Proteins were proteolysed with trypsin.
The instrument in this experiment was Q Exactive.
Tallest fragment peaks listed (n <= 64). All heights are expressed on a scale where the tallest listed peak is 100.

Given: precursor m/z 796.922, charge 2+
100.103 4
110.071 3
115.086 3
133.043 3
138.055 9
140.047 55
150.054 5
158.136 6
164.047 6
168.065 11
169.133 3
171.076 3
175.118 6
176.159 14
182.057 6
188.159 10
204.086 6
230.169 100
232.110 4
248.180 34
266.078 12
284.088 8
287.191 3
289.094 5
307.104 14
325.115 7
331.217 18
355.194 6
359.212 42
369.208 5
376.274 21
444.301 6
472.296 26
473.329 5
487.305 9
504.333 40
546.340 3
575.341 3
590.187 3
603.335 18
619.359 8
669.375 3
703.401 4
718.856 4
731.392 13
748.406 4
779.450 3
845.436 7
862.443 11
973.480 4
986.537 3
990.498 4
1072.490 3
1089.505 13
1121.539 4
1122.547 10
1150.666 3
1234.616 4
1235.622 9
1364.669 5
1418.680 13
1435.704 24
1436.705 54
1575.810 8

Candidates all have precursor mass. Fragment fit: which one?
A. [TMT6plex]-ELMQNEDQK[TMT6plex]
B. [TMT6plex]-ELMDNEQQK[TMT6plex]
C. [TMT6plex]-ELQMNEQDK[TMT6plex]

Answer A: [TMT6plex]-ELMQNEDQK[TMT6plex]. Count of matched b and y ions: 14 for A, 9 for B and 10 for C.

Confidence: near certain
Matched peaks: intact tag at 230.169; a1+ at 331.217; b1+ at 359.212; y1+ at 376.274; a2+ at 444.301; b2+ at 472.296; y2-NH3+ at 487.305; y2+ at 504.333; a3+ at 575.341; b3+ at 603.335; y3+ at 619.359; a4+ at 703.401; b4+ at 731.392; y4+ at 748.406; b5+ at 845.436; y5+ at 862.443; y6-NH3+ at 973.480; y6+ at 990.498; b7+ at 1089.505; y7+ at 1121.539; y8+ at 1234.616